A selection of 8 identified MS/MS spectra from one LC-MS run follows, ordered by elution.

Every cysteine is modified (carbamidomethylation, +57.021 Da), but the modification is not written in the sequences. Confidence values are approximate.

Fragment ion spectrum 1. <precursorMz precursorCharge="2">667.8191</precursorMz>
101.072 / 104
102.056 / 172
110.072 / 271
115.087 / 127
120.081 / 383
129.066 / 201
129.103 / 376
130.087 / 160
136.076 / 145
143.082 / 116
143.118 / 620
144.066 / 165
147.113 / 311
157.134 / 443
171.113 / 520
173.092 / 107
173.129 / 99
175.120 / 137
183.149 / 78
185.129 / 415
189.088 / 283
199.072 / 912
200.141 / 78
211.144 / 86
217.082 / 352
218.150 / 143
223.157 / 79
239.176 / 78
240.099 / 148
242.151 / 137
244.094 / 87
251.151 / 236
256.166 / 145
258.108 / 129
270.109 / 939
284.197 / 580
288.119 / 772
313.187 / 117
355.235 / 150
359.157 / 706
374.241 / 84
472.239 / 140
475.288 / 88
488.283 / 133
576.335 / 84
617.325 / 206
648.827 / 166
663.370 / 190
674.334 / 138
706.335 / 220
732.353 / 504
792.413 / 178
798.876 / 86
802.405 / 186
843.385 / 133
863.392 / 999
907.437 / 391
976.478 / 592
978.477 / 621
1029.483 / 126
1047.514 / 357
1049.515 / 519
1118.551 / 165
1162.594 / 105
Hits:
1) DTAALMDENNLK, very high
PTMs: none
Matched intensity: 55%
Backbone bonds with an ion: 9 of 11
Stretches of unproven order: D1-T2, N10-L11
What each peak is: 147.113 y1, 374.241 y3, 488.283 y4, 617.325 y5, 732.353 y6, 863.392 y7, 976.478 y8, 1047.514 y9, 1118.551 y10, 217.082 b2, 288.119 b3, 359.157 b4, 472.239 b5, 129.103 y1-H2O, 130.087 y1-NH3, 199.072 b2-H2O, 270.109 b3-H2O, 189.088 a2, 115.087 internal AA-CO, 143.082 internal AA, 157.134 internal AL-CO, 173.092 internal TA, 185.129 internal AL, 244.094 internal EN, 256.166 internal AAL, 102.056 immonium E

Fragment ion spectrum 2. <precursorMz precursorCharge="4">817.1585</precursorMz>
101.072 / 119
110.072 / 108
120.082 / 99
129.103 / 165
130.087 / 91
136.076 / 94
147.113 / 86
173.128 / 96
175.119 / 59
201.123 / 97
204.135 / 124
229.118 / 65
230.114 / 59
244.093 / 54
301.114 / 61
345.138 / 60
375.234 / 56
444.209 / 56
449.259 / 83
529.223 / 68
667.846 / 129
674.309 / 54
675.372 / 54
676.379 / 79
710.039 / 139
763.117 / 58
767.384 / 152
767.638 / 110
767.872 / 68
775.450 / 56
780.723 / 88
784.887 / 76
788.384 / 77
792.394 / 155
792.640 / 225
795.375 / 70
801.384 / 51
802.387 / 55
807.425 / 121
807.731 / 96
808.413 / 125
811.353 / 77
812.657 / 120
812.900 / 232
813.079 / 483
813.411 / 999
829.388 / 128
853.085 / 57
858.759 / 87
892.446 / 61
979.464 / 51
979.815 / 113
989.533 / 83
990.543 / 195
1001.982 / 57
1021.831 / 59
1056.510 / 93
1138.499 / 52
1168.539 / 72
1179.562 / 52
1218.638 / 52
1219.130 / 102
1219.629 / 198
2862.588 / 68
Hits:
1) VTQDFTHPPDQSPLRPDAANRDFLSQQGK, high
PTMs: none
Matched intensity: 60%
Backbone bonds with an ion: 13 of 28
Stretches of unproven order: V1-T2, P9-D10, Q11-D17, A19-D22, F23-Q27
What each peak is: 147.113 y1, 204.135 y2, 807.425 y7, 667.846 y12++, 710.039 y19+++, 780.723 y21+++, 1219.130 y22++, 813.079 y22+++, 858.759 y23+++, 892.446 y24+++, 979.815 y26+++, 201.123 b2, 444.209 b4, 829.388 b7, 1138.499 b10, 1001.982 b18++, 129.103 y1-H2O, 130.087 y1-NH3, 674.309 b6-H2O, 173.128 a2, 801.384 a7, 812.657 prec-H2O++++, 812.900 prec-NH3++++, 345.138 internal TQD, 101.072 immonium Q, 110.072 immonium H, 120.082 immonium F, 813.411 y22+++ isotope, 1219.629 y22++ isotope

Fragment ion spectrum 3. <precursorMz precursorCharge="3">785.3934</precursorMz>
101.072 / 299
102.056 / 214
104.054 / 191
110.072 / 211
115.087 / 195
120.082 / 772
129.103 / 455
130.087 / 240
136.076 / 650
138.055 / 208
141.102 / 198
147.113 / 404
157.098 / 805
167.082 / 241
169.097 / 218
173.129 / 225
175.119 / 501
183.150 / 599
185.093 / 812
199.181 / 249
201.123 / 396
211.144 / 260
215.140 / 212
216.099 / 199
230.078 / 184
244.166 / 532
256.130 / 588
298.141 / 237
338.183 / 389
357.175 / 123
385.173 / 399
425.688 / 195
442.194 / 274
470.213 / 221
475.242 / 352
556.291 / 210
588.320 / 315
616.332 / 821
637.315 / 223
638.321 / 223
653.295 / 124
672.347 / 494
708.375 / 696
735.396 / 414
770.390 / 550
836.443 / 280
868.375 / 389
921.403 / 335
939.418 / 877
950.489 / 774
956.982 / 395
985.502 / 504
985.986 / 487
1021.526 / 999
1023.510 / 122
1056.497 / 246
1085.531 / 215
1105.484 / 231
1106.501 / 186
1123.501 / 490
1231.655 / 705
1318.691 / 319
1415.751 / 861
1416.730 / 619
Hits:
1) SPAEGPGGSQAPSPIANTFLHYR, high
2) PSAEGPGGSQAPSPIANTFLHYR, very low
PTMs: none
Matched intensity: 71%
Backbone bonds with an ion: 17 of 22
Stretches of unproven order: S1-P2, P6-G8, S9-Q10, P14-I15
What each peak is (first sequence): 175.119 y1, 338.183 y2, 475.242 y3, 588.320 y4, 735.396 y5, 836.443 y6, 950.489 y7, 1021.526 y8, 1231.655 y10, 616.332 y10++, 1318.691 y11, 1415.751 y12, 708.375 y12++, 956.982 y18++, 985.502 y19++, 1085.531 y21++, 185.093 b2, 256.130 b3, 385.173 b4, 442.194 b5, 653.295 b8, 868.375 b10, 939.418 b11, 1123.501 b13, 167.082 b2-H2O, 921.403 b11-H2O, 1105.484 b13-H2O, 157.098 a2, 357.175 a4, 141.102 internal PA-CO, 169.097 internal PA, 183.150 internal PI-CO, 211.144 internal PI, 216.099 internal SQ, 298.141 internal PAE, 101.072 immonium Q, 102.056 immonium E, 110.072 immonium H, 120.082 immonium F, 136.076 immonium Y

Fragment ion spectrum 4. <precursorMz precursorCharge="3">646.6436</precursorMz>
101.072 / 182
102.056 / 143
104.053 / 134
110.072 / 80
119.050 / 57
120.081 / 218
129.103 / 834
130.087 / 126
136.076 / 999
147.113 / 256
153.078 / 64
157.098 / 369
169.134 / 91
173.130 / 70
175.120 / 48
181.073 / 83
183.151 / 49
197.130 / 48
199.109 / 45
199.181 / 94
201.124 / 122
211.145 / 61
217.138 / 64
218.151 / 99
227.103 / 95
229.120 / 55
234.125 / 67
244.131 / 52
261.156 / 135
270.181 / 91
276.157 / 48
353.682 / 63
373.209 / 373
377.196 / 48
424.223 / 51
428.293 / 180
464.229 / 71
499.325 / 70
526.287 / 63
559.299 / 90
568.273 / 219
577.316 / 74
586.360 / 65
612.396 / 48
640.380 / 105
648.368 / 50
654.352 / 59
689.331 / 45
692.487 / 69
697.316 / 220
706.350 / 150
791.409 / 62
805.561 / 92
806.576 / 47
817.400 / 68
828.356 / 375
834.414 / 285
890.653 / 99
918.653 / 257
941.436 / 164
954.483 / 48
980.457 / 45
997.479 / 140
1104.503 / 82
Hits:
1) [Carbamyl]-HPVSLEQYLMEGSYNK, very high
PTMs: carbamylation on the N-terminus
Matched intensity: 65%
Backbone bonds with an ion: 13 of 15
Stretches of unproven order: P2-V3, G12-S13
What each peak is: 147.113 y1, 261.156 y2, 424.223 y3, 568.273 y5, 697.316 y6, 828.356 y7, 941.436 y8, 1104.503 y9, 181.073 b1, 377.196 b3, 464.229 b4, 577.316 b5, 706.350 b6, 353.682 b6++, 834.414 b7, 997.479 b8, 129.103 y1-H2O, 130.087 y1-NH3, 244.131 y2-NH3, 559.299 b5-H2O, 817.400 b7-NH3, 980.457 b8-NH3, 153.078 a1, 169.134 internal PV-CO, 173.130 internal SL-CO, 197.130 internal PV, 201.124 internal SL, 526.287 internal PVSLE, 654.352 internal PVSLEQ, 101.072 immonium Q, 102.056 immonium E, 104.053 immonium M, 110.072 immonium H, 136.076 immonium Y

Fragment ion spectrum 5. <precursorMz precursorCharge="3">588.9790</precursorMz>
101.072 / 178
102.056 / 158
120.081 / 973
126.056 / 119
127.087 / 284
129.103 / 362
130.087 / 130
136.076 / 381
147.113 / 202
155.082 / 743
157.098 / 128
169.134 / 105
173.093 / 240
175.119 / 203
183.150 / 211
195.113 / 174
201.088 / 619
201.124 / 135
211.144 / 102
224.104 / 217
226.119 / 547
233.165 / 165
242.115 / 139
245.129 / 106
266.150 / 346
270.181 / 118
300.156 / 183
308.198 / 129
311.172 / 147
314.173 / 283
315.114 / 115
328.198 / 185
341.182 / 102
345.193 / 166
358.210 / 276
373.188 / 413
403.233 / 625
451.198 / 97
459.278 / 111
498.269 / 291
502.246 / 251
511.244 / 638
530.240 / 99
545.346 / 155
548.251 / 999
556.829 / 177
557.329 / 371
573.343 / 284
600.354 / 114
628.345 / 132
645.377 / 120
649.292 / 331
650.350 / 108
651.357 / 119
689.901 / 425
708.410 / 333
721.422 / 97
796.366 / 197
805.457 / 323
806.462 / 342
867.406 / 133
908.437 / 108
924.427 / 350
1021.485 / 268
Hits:
1) [Carbamyl]-KGVLFGVPGAFTPGCSK, very high
PTMs: carbamylation on the N-terminus
Matched intensity: 37%
Backbone bonds with an ion: 9 of 16
Stretches of unproven order: K1-V3, L4-G6, F11-T12, G14-S16
What each peak is: 147.113 y1, 451.198 y4, 548.251 y5, 796.366 y7, 867.406 y8, 924.427 y9, 1021.485 y10, 511.244 y10++, 328.198 b3, 645.377 b6, 129.103 y1-H2O, 130.087 y1-NH3, 530.240 y5-H2O, 311.172 b3-NH3, 628.345 b6-NH3, 226.119 internal PGA, 270.181 internal GVL, 315.114 internal PGC, 373.188 internal PGAF, 120.081 immonium F

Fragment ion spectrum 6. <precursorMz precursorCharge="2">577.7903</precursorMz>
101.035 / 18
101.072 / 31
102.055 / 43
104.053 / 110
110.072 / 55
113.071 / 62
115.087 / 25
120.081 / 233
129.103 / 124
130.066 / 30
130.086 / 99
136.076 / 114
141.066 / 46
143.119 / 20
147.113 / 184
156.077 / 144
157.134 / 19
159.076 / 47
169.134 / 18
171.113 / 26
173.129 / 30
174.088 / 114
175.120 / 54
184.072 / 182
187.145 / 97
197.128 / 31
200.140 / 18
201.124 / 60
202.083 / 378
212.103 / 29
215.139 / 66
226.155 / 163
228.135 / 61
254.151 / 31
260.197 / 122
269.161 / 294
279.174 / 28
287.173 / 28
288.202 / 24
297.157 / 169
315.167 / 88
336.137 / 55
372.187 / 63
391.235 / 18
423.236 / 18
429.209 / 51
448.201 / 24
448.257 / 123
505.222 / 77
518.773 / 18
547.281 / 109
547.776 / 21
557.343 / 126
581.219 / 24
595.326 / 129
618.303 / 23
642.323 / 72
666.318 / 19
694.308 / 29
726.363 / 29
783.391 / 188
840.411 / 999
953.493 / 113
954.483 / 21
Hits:
1) [Carbamyl]-GTLGGMFGMLK, very high
PTMs: carbamylation on the N-terminus
Matched intensity: 67%
Backbone bonds with an ion: 10 of 10
Stretches of unproven order: none
What each peak is: 147.113 y1, 260.197 y2, 391.235 y3, 448.257 y4, 595.326 y5, 726.363 y6, 783.391 y7, 840.411 y8, 953.493 y9, 101.035 b1, 202.083 b2, 315.167 b3, 372.187 b4, 429.209 b5, 129.103 y1-H2O, 130.086 y1-NH3, 518.773 y10-H2O++, 184.072 b2-H2O, 297.157 b3-H2O, 174.088 a2, 287.173 a3, 143.119 internal LG-CO, 171.113 internal LG, 187.145 internal TL-CO, 197.128 internal TL-H2O, 215.139 internal TL, 228.135 internal LGG, 336.137 internal GMF, 104.053 immonium M, 120.081 immonium F

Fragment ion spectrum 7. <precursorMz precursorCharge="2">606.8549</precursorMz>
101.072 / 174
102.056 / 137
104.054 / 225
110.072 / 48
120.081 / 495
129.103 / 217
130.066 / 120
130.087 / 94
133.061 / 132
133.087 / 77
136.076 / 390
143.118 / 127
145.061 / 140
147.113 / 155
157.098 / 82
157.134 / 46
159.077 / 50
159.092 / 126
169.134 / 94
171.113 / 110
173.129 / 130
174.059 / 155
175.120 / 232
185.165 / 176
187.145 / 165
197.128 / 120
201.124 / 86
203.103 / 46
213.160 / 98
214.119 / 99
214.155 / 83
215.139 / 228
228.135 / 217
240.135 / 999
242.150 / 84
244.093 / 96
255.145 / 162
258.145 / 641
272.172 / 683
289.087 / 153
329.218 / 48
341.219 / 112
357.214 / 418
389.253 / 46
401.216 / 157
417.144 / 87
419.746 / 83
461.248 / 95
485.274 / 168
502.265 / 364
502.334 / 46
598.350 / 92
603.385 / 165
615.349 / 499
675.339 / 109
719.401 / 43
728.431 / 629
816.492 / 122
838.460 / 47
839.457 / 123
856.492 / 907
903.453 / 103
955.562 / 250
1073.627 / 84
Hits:
1) [Carbamyl]-TLVQILTEPR, very high
PTMs: carbamylation on the N-terminus
Matched intensity: 65%
Backbone bonds with an ion: 9 of 9
Stretches of unproven order: none
What each peak is: 175.120 y1, 272.172 y2, 401.216 y3, 502.265 y4, 615.349 y5, 728.431 y6, 856.492 y7, 955.562 y8, 145.061 b1, 258.145 b2, 357.214 b3, 485.274 b4, 255.145 y2-NH3, 839.457 y7-NH3, 419.746 y7-H2O++, 240.135 b2-H2O, 329.218 a3, 185.165 internal LV-CO, 187.145 internal LT-CO, 197.128 internal LT-H2O, 213.160 internal LV, 214.155 internal QI-CO, 215.139 internal LT, 228.135 internal VQ, 242.150 internal QI, 341.219 internal LVQ, 101.072 immonium Q, 102.056 immonium E

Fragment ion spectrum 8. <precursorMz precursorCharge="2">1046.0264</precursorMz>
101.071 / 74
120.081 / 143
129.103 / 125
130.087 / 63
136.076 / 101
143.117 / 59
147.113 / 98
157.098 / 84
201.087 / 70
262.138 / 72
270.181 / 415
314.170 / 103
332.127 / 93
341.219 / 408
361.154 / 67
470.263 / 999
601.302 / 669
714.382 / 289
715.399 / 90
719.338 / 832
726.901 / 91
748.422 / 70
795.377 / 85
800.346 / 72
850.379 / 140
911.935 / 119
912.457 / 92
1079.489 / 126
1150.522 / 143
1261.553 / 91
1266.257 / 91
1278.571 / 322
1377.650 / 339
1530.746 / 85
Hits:
1) [Carbamyl]-LLAEMLVQATQMPCSLDK, very high
PTMs: carbamylation on the N-terminus
Matched intensity: 84%
Backbone bonds with an ion: 13 of 17
Stretches of unproven order: T10-Q11, P13-L16
What each peak is: 147.113 y1, 262.138 y2, 719.338 y6, 850.379 y7, 1079.489 y9, 1150.522 y10, 1278.571 y11, 1377.650 y12, 157.098 b1, 270.181 b2, 341.219 b3, 470.263 b4, 601.302 b5, 714.382 b6, 130.087 y1-NH3, 1261.553 y11-NH3, 129.103 a1, 201.087 internal AE, 314.170 internal LAE, 332.127 internal AEM, 361.154 internal TQM, 101.071 immonium Q

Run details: Origin (species): Homo sapiens. Sample conditions: material: cell line; strain: IGROV1. Proteins were subjected to digestion with trypsin. For these spectra the fragmentation method was HCD.